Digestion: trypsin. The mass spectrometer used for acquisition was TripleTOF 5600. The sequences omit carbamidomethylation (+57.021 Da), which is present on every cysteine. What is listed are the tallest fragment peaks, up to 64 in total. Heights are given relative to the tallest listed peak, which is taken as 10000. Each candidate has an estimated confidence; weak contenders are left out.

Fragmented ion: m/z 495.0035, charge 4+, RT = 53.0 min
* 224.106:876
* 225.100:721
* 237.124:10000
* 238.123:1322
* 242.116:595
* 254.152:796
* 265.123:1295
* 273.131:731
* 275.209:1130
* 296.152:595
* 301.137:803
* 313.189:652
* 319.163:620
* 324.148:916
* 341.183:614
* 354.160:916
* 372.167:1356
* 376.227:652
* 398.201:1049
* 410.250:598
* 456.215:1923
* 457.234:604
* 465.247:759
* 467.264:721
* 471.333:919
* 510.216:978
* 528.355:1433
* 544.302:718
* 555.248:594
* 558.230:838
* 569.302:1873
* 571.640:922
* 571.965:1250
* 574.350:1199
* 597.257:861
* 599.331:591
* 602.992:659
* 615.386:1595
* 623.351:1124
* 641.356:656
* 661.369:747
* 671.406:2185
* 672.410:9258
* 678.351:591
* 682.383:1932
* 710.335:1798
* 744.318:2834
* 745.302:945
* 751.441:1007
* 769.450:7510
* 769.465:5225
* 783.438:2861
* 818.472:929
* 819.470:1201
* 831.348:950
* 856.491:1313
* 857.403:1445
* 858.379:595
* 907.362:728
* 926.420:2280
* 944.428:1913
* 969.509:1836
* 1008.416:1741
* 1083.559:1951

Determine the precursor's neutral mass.
By the relation M = (m/z − 1.00728) × 4, M is 1975.985 Da.

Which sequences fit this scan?
TYFSHWADLSPGSGPVKK
Confidence: 0.99

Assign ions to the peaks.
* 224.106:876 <int(SPG-H2O)>
* 225.100:721 <?>
* 237.124:10000 <a2>
* 238.123:1322 <?>
* 242.116:595 <int(SPG)>
* 254.152:796 <int(GPV)>
* 265.123:1295 <b2>
* 273.131:731 <?>
* 275.209:1130 <y2>
* 296.152:595 <?>
* 301.137:803 <?>
* 313.189:652 <?>
* 319.163:620 <?>
* 324.148:916 <?>
* 341.183:614 <int(SGPV)>
* 354.160:916 <int(FSH-H2O)>
* 372.167:1356 <int(FSH)>
* 376.227:652 <y8-H2O++>
* 398.201:1049 <?>
* 410.250:598 <?>
* 456.215:1923 <?>
* 457.234:604 <?>
* 465.247:759 <?>
* 467.264:721 <?>
* 471.333:919 <y4>
* 510.216:978 <int(HWAD)>
* 528.355:1433 <y5>
* 544.302:718 <?>
* 555.248:594 <?>
* 558.230:838 <?>
* 569.302:1873 <?>
* 571.640:922 <y16+++>
* 571.965:1250 <?>
* 574.350:1199 <?>
* 597.257:861 <?>
* 599.331:591 <?>
* 602.992:659 <?>
* 615.386:1595 <y6>
* 623.351:1124 <?>
* 641.356:656 <?>
* 661.369:747 <?>
* 671.406:2185 <?>
* 672.410:9258 <y7>
* 678.351:591 <?>
* 682.383:1932 <?>
* 710.335:1798 <?>
* 744.318:2834 <?>
* 745.302:945 <?>
* 751.441:1007 <y8-H2O>
* 769.450:7510 <y8>
* 769.465:5225 <?>
* 783.438:2861 <?>
* 818.472:929 <?>
* 819.470:1201 <?>
* 831.348:950 <?>
* 856.491:1313 <y9>
* 857.403:1445 <?>
* 858.379:595 <?>
* 907.362:728 <?>
* 926.420:2280 <?>
* 944.428:1913 <?>
* 969.509:1836 <?>
* 1008.416:1741 <b8>
* 1083.559:1951 <?>

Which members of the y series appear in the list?
y2, y4, y5, y6, y7, y8, y9 and y16.